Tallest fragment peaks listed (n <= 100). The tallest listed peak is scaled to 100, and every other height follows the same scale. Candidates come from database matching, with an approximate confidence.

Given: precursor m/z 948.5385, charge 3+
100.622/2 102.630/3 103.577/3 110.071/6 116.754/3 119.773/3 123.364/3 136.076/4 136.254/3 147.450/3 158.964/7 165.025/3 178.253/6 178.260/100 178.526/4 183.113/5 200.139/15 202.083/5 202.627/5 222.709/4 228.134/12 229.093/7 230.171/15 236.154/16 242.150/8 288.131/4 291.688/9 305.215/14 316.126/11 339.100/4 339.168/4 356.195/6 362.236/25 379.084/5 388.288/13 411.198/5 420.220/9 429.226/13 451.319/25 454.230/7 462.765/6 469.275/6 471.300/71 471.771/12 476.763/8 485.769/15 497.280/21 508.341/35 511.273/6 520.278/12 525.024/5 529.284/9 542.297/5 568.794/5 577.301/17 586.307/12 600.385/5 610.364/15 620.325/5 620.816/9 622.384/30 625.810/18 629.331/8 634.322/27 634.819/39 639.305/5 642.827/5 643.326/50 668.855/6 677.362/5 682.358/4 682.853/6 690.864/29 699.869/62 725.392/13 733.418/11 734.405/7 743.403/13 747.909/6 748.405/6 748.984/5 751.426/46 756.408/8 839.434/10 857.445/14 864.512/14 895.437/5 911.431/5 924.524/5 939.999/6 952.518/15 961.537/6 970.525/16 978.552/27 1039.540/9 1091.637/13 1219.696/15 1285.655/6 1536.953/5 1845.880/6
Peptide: (tmtpro)-GH(ox)LDNISNNLLIGAINIENGK(tmtpro) (likely, 70%)
Fragment annotation: 699.869 -> b10^2 | 643.326 -> b9^2 | 751.426 -> y4 | 634.819 -> b9-NH3^2 | 508.341 -> y2 | 622.384 -> y3 | 690.864 -> b10-H2O^2 | 634.322 -> b9-H2O^2 | 978.552 -> y6 | 451.319 -> y1 | 362.236 -> b1 | 497.280 -> b2-H2O | 577.301 -> b8-H2O^2 | 970.525 -> b6 | 1219.696 -> y9 | 485.769 -> b6^2 | 952.518 -> b6-H2O | 200.139 -> NI-CO internal | 864.512 -> y5 | 857.445 -> b5 | 305.215 -> whole tag | 429.226 -> b5^2 | 725.392 -> b4-H2O | 1091.637 -> y7 | 743.403 -> b4 | 520.278 -> b7-H2O^2 | 228.134 -> NI internal | 586.307 -> b8^2 | 733.418 -> y4-H2O | 316.126 -> SNN internal | 839.434 -> b5-H2O | 1039.540 -> b7-H2O | 529.284 -> b7^2 | 420.220 -> b5-H2O^2 | 756.408 -> b11^2 | 242.150 -> IGA internal | 476.763 -> b6-H2O^2 | 734.405 -> y4-NH3 | 229.093 -> NN internal | 356.195 -> GAIN internal | 1285.655 -> b9 | 961.537 -> y6-NH3 | 110.071 -> H immonium | 202.083 -> SN internal | 600.385 -> a3 | 924.524 -> b15-H2O^2

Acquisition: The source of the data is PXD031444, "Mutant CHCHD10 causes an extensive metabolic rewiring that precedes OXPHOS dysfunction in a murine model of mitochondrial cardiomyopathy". Sample: Mus musculus. The digesting enzyme was trypsin. Precursors were fragmented using HCD; instrument: Orbitrap Fusion Lumos.